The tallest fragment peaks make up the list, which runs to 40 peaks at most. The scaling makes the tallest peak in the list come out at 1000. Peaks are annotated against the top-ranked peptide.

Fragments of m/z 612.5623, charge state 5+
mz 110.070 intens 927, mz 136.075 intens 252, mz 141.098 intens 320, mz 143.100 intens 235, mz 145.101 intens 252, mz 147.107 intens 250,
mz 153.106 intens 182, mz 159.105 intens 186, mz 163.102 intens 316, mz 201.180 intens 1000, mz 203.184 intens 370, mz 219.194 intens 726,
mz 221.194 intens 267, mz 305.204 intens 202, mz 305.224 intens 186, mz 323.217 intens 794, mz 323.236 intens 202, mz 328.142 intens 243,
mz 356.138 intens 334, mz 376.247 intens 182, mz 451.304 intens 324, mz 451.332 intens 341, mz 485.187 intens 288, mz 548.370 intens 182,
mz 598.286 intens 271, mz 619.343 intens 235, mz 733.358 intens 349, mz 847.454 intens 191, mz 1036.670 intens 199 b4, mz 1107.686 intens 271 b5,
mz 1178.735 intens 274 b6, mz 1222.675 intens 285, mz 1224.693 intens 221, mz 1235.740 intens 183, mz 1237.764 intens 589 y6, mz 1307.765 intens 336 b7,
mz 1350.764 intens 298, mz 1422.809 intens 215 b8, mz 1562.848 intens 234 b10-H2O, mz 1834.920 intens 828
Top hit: [iTRAQ8plex]-K[iTRAQ8plex]AVEAAEN[Deamidated]GTAAVPAK[iTRAQ8plex]GEK[iTRAQ8plex] (prob. 50%); or other (prob. 50%)
Observed mass: 3057.775 Da

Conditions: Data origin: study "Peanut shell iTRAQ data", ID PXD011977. The analysed material came from Arachis hypogaea. Sample conditions: run type: fraction series; material: shell; extract: high-pH reversed-phase peptide fraction; itraq channels: mixed treatment conditions. Digested with trypsin. Source instrument: TripleTOF 5600.